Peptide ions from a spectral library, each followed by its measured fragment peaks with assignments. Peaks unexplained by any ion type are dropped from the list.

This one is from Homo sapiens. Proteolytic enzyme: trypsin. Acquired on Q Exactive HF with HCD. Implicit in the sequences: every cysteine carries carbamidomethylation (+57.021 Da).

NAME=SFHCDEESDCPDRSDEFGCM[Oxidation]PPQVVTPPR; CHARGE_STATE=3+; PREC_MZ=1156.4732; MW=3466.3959
110.072 : 100 imm(H)
120.081 : 4 imm(F)
207.113 : 11 a2
255.147 : 5 y2-NH3
285.136 : 6 int(FH)
298.097 : 20 int(HC)
352.198 : 8 y3-NH3
354.156 : 60 b3-H2O
369.224 : 40 y3
372.167 : 76 b3
413.124 : 21 int(HCD)
422.240 : 6 int(PPQV)
470.272 : 28 y4
495.791 : 54 y9++
521.308 : 8 int(PPQVV)
532.199 : 24 b4
569.340 : 20 y5
647.225 : 8 b5
668.405 : 7 y6
748.276 : 5 a6
776.269 : 11 b6
893.522 : 26 y8
919.321 : 5 b15++
962.967 : 21 y17-CH4SO++
990.573 : 87 y9
994.971 : 8 y17++
1073.609 : 7 y10-CH4SO
1078.438 : 11 y27+++
1078.768 : 26 y27+++ M+1
1100.998 : 5 y19++
1107.364 : 17 b9
1135.138 : 22 parent-CH4SO+++
1149.025 : 21 y20-CH4SO++
1181.026 : 9 y20++
1290.659 : 7 y12-CH4SO
1346.579 : 7 y23++
1516.623 : 8 y26-CH4SO++
1548.611 : 6 y26++
1566.772 : 8 y14-CH4SO
Confidence in the match: very high

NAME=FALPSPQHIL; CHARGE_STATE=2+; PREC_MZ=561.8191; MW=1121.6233
110.072 : 18 imm(H)
120.081 : 68 imm(F)
157.097 : 12 int(PS-CO)
185.092 : 9 int(PS)
191.118 : 66 a2
219.113 : 100 b2
223.156 : 4 int(HI-CO)
226.119 : 5 int(PQ)
227.176 : 16 y2-H2O
245.187 : 2 y2
251.150 : 18 int(HI)
304.181 : 4 y5++
332.198 : 3 b3
363.178 : 12 int(PQH)
382.245 : 23 y3
396.224 : 10 y7++
410.204 : 2 int(PSPQ)
450.210 : 2 int(SPQH)
476.264 : 15 int(PQHI)
547.262 : 29 int(PSPQH)
607.356 : 32 y5
660.346 : 26 int(PSPQHI)
694.389 : 9 y6
773.429 : 3 y7-H2O
791.443 : 21 y7
904.520 : 3 y8
Confidence in the match: very high

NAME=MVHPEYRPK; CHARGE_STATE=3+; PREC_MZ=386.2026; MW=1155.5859
102.056 : 8 imm(E)
104.053 : 31 imm(M)
110.072 : 100 imm(H)
112.088 : 4 imm(R-NH3)
129.102 : 20 y1-H2O
130.087 : 15 y1-NH3
136.076 : 9 imm(Y)
147.113 : 8 y1
199.108 : 14 int(PE-CO)
203.121 : 25 a2
209.140 : 10 int(VH-CO)
226.156 : 3 y2-H2O
227.103 : 8 int(PE)
235.119 : 7 int(HP)
237.135 : 41 int(VH)
282.169 : 3 y4++
320.172 : 11 int(YR)
350.165 : 3 b3-H2O
368.175 : 3 b3
395.216 : 18 y6++
400.269 : 2 y3
454.741 : 7 y7-H2O++
463.746 : 3 y7++
546.267 : 10 int(PEYR)
546.307 : 3 y4-NH3
563.331 : 28 y4
674.359 : 2 y5-H2O
675.351 : 2 y5-NH3
692.372 : 18 y5
789.425 : 69 y6
Confidence in the match: very high